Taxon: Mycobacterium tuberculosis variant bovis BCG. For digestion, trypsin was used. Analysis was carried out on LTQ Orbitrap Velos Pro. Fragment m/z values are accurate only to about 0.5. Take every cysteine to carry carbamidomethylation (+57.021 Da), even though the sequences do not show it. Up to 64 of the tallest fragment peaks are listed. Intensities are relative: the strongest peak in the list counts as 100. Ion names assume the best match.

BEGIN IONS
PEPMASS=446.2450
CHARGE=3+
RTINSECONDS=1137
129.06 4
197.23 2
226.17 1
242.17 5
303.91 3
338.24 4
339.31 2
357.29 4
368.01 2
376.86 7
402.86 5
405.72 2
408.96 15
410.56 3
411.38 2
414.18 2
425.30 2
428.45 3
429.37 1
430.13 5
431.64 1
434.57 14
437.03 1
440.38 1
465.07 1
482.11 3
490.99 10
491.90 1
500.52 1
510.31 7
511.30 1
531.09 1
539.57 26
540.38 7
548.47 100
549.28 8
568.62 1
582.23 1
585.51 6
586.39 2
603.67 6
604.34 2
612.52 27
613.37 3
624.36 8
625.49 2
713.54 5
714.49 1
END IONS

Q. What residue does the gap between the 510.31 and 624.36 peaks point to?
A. gap=114.05; residue=asparagine (N); residue mass=114.04

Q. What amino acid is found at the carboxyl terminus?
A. R, that is, arginine.

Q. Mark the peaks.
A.
y2	338.24
y4	510.31
y5	624.36
y6^2	376.86
y7^2	434.57
y8^2	490.99
y9^2	548.47
y10^2	612.52
y10^3	408.96
b2	242.17
b5	585.51
b6	713.54
y9-H2O^2	539.57
y4+i	511.30
b5+i	586.39
y5+i	625.49
b6+i	714.49

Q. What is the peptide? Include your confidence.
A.
1) IKDIDKNTAYR	very high, 99%